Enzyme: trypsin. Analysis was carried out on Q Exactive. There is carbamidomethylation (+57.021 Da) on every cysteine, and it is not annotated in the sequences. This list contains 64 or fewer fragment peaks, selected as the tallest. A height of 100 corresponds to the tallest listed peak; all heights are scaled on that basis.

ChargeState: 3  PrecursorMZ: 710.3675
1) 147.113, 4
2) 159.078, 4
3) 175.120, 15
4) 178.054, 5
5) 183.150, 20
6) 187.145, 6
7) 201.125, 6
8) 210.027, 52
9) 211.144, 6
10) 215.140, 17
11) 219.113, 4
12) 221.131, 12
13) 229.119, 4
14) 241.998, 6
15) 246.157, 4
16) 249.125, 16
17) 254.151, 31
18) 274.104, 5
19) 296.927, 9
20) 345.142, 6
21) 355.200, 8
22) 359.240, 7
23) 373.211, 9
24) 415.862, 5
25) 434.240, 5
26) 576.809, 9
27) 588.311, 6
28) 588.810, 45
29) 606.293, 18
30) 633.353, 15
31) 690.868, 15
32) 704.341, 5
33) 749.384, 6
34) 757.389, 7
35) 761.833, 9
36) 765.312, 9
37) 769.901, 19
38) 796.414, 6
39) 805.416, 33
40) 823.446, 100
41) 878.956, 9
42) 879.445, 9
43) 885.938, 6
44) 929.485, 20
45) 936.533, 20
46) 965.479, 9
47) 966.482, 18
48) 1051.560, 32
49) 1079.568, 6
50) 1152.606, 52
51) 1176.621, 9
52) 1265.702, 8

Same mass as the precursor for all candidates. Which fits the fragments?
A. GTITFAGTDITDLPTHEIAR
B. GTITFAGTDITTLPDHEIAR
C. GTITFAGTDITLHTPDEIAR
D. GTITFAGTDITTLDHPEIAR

A fits best.

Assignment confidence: 99%
Fragment annotation: 175.120 (y1), 246.157 (y2), 359.240 (y3), 823.446 (y7), 936.533 (y8), 1051.560 (y9), 1152.606 (y10), 576.809 (y10++), 1265.702 (y11), 633.353 (y11++), 690.868 (y12++), 769.901 (y14++), 805.416 (y15++), 878.956 (y16++), 929.485 (y17++), 159.078 (b2), 373.211 (b4), 749.384 (b8), 885.938 (b17++), 796.414 (y15-H2O++), 254.151 (b3-H2O), 355.200 (b4-H2O), 183.150 (int(LP-CO)), 187.145 (int(TI-CO)), 201.125 (int(DI-CO)), 211.144 (int(LP)), 215.140 (int(TI)), 219.113 (int(FA)), 221.131 (int(TF-CO)), 229.119 (int(DI)), 249.125 (int(TF)), 274.104 (int(GTD)), 345.142 (int(AGTD))